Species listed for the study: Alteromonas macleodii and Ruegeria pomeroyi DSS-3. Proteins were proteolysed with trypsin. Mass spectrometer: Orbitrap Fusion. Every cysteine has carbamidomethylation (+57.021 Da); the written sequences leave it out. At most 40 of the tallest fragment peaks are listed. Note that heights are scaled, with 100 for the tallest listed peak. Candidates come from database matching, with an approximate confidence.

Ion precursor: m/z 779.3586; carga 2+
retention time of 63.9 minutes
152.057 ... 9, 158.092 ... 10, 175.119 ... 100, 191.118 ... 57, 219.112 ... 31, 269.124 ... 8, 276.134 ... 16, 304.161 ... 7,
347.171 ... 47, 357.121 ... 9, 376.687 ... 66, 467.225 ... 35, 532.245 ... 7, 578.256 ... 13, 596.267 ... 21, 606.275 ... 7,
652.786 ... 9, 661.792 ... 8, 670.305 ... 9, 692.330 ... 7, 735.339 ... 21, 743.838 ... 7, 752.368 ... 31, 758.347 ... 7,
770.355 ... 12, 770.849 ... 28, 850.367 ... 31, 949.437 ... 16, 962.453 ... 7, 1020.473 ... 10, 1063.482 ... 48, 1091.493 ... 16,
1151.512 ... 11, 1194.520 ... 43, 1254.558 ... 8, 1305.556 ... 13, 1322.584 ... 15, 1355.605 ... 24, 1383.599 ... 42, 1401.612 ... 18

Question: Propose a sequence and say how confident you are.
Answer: {"AFQMNVDREYER": "99%"}

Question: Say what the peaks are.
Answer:
| m/z | ion |
|---|---|
| 175.119 | y1 +R |
| 304.161 | y2 +E |
| 467.225 | y3 +Y |
| 596.267 | y4 +E |
| 752.368 | y5 +R |
| 606.275 | y9++ |
| 670.305 | y10++ +Q |
| 743.838 | y11++ +F |
| 219.112 | b2 +AF |
| 347.171 | b3 +Q |
| 962.453 | b8 |
| 1091.493 | b9 +E |
| 1254.558 | b10 +Y |
| 1383.599 | b11 +E |
| 158.092 | y1-NH3 |
| 578.256 | y4-H2O |
| 735.339 | y5-NH3 |
| 850.367 | y6-NH3 |
| 949.437 | y7-NH3 |
| 1063.482 | y8-NH3 |
| 532.245 | y8-NH3++ |
| 1194.520 | y9-NH3 |
| 1322.584 | y10-NH3 |
| 661.792 | y10-NH3++ |
| 191.118 | a2 |
| 1355.605 | a11 |
| 770.355 | prec-H2O++ |
| 770.849 | prec-NH3++ |
| 276.134 | int. FQ |

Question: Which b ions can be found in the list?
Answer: b2, b3, b8, b9, b10 and b11.